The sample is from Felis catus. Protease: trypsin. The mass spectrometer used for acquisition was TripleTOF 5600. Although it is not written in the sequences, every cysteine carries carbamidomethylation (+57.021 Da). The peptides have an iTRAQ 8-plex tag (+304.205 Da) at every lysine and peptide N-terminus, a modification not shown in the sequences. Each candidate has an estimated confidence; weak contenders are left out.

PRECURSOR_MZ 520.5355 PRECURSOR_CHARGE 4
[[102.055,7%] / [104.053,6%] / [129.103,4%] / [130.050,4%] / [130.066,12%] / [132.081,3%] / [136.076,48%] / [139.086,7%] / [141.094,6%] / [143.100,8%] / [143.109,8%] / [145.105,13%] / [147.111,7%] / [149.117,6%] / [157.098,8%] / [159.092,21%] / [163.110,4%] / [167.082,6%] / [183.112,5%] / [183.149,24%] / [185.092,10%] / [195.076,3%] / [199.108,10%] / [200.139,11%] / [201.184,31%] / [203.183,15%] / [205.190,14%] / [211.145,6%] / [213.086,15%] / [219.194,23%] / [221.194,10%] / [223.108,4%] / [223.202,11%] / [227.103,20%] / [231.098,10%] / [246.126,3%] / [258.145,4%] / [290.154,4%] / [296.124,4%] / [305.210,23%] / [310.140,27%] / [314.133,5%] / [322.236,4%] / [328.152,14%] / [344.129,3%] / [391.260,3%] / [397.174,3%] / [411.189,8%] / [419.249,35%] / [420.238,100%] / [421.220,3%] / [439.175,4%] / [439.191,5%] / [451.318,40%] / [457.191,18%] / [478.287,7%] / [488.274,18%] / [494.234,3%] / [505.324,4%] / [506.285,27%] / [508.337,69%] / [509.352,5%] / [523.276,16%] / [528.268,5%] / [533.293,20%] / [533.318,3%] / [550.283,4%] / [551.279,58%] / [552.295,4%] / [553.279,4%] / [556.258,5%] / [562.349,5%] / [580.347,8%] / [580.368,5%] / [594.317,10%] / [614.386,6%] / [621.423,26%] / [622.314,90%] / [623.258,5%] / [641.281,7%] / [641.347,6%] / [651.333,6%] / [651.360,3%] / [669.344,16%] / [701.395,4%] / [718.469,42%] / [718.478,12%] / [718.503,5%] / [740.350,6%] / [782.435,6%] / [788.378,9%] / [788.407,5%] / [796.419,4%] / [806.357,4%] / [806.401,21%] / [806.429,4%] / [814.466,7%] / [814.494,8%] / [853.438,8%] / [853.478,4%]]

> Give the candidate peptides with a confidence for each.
{"DMAPSPETEVPLGK": "confident"}

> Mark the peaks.
* 102.055 = imm E
* 104.053 = imm M
* 296.124 = int. SPE-H2O
* 305.210 = cleaved tag
* 310.140 = int. PET-H2O
* 314.133 = int. SPE
* 328.152 = int. PET
* 411.189 = int. PSPE
* 420.238 = b(1)
* 451.318 = y(1)
* 457.191 = int. PETE
* 508.337 = y(2)
* 551.279 = b(2)
* 556.258 = int. PETEV
* 594.317 = a(3)
* 621.423 = y(3)
* 622.314 = b(3)
* 641.281 = int. PSPETE
* 718.478 = y(4)
* 806.401 = b(5)

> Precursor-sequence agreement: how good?
Error -2.4 ppm vs. calculated m/z 520.5368.

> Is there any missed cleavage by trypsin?
No.

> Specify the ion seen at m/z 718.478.
m/z: 718.478 | Ion: y(4) | Description: the last 4 residues (PLGK), charge 1+

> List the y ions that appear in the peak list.
y1, y2, y3 and y4.